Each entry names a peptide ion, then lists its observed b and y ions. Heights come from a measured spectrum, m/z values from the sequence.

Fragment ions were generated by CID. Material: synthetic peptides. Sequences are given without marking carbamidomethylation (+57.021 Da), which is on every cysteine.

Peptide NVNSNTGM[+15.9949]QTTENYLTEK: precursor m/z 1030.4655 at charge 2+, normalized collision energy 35
328.16	35	b3
377.20	352	y3
415.19	53	b4
490.29	270	y4
529.24	59	b5
630.28	150	b6
653.35	340	y5
687.31	31	b7
687.32	31	y11²⁺
715.83	10	y12²⁺
766.35	45	y13²⁺
767.39	560	y6
834.34	90	b8
866.89	113	y15²⁺
896.44	341	y7
923.91	999	y16²⁺
962.40	142	b9
973.44	139	y17²⁺
997.48	500	y8
1063.45	107	b10
1098.53	442	y9
1164.49	53	b11
1226.59	297	y10
1293.54	112	b12
1373.63	153	y11
1407.58	107	b13
1430.65	550	y12
1531.69	284	y13
1570.64	122	b14
1645.74	123	y14
1683.73	156	b15
1732.77	174	y15
1784.78	42	b16
1846.81	24	y16
1913.82	47	b17

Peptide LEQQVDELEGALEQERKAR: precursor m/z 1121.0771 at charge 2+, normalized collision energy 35
371.19	15	b3
374.25	49	y3
499.25	17	b4
530.35	67	y4
579.32	111	y10²⁺
598.32	19	b5
659.39	15	y5
700.39	130	y12²⁺
713.35	38	b6
764.91	999	y13²⁺
787.45	97	y6
822.42	61	y14²⁺
842.39	31	b7
871.96	33	y15²⁺
916.50	25	y7
935.98	26	y16²⁺
955.47	28	b8
998.50	14	b17²⁺
1000.01	229	y17²⁺
1029.58	32	y8
1034.02	16	b18²⁺
1064.54	17	y18²⁺
1084.52	83	b9
1100.62	57	y9
1141.54	40	b10
1157.64	244	y10
1212.57	23	b11
1286.68	19	y11
1325.66	17	b12
1399.77	62	y12
1454.70	15	b13
1528.81	82	y13
1582.76	7	b14
1643.83	11	y14
1711.80	13	b15
1867.90	15	b16
1870.96	5	y16
1996.00	14	b17

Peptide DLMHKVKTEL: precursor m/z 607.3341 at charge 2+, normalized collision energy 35
229.12	339	b2
261.14	16	y2
295.18	7	y5²⁺
313.16	14	b5²⁺
359.23	15	y6²⁺
360.16	23	b3
362.19	95	y3
426.74	81	b7²⁺
427.76	333	y7²⁺
477.27	90	b8²⁺
490.29	185	y4
493.28	625	y8²⁺
497.22	183	b4
541.79	999	b9²⁺
549.82	640	y9²⁺
589.36	684	y5
625.31	162	b5
717.45	375	y6
724.38	307	b6
852.48	195	b7
854.51	349	y7
953.52	70	b8
985.55	582	y8
1082.57	15	b9
1098.63	1	y9

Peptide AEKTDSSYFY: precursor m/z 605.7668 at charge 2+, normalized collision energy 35
182.08	158	y1
201.09	41	b2
329.15	605	y2
329.18	605	b3
430.23	26	b4
441.70	42	b8²⁺
492.21	117	y3
515.23	389	b9²⁺
545.26	117	b5
570.25	19	y9²⁺
579.24	79	y4
632.29	92	b6
666.28	55	y5
719.32	108	b7
781.30	20	y6
882.35	925	y7
882.38	925	b8
1010.45	199	y8
1029.45	999	b9
1139.49	2	y9